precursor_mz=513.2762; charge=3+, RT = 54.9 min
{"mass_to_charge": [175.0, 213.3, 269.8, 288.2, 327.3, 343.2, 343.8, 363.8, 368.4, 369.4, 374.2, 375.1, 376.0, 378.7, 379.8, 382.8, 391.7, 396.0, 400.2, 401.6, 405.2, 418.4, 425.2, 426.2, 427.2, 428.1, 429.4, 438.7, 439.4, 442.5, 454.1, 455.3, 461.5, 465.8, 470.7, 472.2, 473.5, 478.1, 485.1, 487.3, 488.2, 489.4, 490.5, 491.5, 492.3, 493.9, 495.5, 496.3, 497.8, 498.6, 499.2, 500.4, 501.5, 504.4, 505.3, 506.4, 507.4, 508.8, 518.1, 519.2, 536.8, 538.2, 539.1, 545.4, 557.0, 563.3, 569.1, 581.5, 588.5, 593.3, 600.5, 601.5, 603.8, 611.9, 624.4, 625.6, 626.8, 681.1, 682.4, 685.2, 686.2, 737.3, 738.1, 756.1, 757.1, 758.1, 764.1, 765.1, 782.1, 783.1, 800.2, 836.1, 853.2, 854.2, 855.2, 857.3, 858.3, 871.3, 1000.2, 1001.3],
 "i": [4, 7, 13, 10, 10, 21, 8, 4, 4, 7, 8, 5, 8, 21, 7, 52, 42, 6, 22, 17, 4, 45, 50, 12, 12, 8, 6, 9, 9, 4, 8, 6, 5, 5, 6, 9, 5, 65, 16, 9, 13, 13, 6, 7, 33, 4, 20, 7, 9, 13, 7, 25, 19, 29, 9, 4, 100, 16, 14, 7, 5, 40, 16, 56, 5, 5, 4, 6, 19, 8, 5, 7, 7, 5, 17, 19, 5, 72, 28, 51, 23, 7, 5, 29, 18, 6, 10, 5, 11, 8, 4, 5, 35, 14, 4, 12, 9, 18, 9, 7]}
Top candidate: [TMT6plex]-QC[Carbamidomethyl]YTAFLHLR
Assignment confidence: 0.99
Molecular formula: C67[13C]4H109N18[15N]O17S
Calculated mass: 1536.8074 Da
Mass error: -0.4 ppm
Cleavages seen: 8 of 9
Precursor neutral mass: 1536.807 Da
Fragment assignments:
y(1)+: 175.0
y(2)+: 288.2
y(5)++: 343.2
y(6)++: 378.7
b(4)++: 391.7
y(3)+: 425.2
y(3)+ isotope: 426.2
parent-H2O+++: 507.4
b(2)+: 518.1
b(2)+ isotope: 519.2
y(4)+: 538.2
y(4)+ isotope: 539.1
b(8)++: 625.6
b(3)+: 681.1
b(9)++: 682.4
y(5)+: 685.2
y(5)+ isotope: 686.2
y(6)+: 756.1
y(6)+ isotope: 757.1
b(4)+: 782.1
b(5)+: 853.2
b(5)+ isotope: 854.2
y(7)+: 857.3
b(6)+: 1000.2
b(6)+ isotope: 1001.3

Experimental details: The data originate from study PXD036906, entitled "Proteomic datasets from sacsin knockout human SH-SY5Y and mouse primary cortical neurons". The biological material was derived from Mus musculus. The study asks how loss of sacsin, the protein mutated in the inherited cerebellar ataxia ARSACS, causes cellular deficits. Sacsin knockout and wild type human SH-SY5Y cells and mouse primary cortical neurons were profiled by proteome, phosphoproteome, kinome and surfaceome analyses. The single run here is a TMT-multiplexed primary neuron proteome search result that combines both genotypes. Peptides were generated by digestion with trypsin. Fragmentation = CID. Expect fragment mass errors of up to 0.5 m/z.